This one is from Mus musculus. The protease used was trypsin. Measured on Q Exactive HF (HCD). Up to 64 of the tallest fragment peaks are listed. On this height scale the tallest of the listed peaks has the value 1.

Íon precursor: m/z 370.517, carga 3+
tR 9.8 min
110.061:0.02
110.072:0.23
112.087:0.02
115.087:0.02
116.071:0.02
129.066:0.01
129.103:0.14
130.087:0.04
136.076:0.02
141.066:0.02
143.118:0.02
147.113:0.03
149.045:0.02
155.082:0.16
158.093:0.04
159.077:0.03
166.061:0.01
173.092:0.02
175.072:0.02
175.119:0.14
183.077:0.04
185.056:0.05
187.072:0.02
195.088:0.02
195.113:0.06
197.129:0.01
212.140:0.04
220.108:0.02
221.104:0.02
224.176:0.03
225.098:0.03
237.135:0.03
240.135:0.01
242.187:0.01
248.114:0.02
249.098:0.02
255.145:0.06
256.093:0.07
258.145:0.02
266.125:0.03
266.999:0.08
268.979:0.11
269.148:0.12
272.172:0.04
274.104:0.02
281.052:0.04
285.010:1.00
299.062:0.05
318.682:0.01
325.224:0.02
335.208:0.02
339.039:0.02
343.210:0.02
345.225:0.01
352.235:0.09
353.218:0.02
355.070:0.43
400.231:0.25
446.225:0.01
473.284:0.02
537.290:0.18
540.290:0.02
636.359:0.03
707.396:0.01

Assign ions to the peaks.
* 400.231 = y4+
* 110.072 = imm H
* 537.290 = y5+
* 175.119 = y1+
* 269.148 = y5++
* 256.093 = int ADS-H2O
* 255.145 = y2-NH3+
* 183.077 = b2-H2O+
* 158.093 = y1-NH3+
* 272.172 = y2+
* 636.359 = y6+
* 266.125 = int HGA
* 274.104 = int ADS
* 173.092 = a2+
* 258.145 = int SAV
* 343.210 = y3+
* 112.087 = imm R-NH3
* 318.682 = y6++
* 707.396 = y7+
* 240.135 = int SAV-H2O
* 446.225 = y9-H2O++

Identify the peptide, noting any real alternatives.
EADSAVHGAPR
Confidence in the match: high

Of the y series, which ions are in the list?
y1, y2, y3, y4, y5, y6 and y7.

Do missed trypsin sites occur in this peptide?
No missed cleavages.